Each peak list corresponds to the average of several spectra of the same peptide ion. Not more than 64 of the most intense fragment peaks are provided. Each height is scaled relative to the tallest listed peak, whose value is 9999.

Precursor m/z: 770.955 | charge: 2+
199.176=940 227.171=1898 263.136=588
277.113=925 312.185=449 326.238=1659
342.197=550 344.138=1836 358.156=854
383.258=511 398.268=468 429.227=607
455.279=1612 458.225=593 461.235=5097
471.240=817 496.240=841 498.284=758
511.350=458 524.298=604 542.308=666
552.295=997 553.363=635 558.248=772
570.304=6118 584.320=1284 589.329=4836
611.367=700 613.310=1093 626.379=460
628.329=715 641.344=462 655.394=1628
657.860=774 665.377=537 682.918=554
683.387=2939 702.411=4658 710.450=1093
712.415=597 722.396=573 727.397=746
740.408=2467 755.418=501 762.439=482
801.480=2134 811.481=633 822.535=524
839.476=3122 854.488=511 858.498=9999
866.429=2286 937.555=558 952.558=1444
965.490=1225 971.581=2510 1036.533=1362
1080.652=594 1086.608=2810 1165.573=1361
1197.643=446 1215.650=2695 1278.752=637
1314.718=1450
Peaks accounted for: 199.176 -> a2, 227.171 -> b2, 263.136 -> y2, 312.185 -> int(PTI), 326.238 -> b3, 342.197 -> int(LVE), 344.138 -> int(VED), 358.156 -> int(EDI), 383.258 -> int(IGVL), 398.268 -> int(GVLK), 455.279 -> b4, 461.235 -> y4, 542.308 -> a5, 552.295 -> b5-H2O, 570.304 -> b5, 589.329 -> y5, 655.394 -> a6, 657.860 -> y12++, 665.377 -> b6-H2O, 683.387 -> b6, 702.411 -> y6, 712.415 -> a7, 722.396 -> b7-H2O, 740.408 -> b7, 801.480 -> y7, 811.481 -> a8, 839.476 -> b8, 858.498 -> y8, 952.558 -> b9, 971.581 -> y9, 1080.652 -> b10, 1086.608 -> y10, 1197.643 -> y11-H2O, 1215.650 -> y11, 1278.752 -> b12, 1314.718 -> y12
Proposed sequence: LLVEDIGVLKPTIM
Match confidence: 99%
PTMs: none; Calculated mass: 1539.8946 Da; Backbone bonds with an ion: 10 of 13

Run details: The biological source of the sample is Zea mays. Ion dissociation was performed by CID.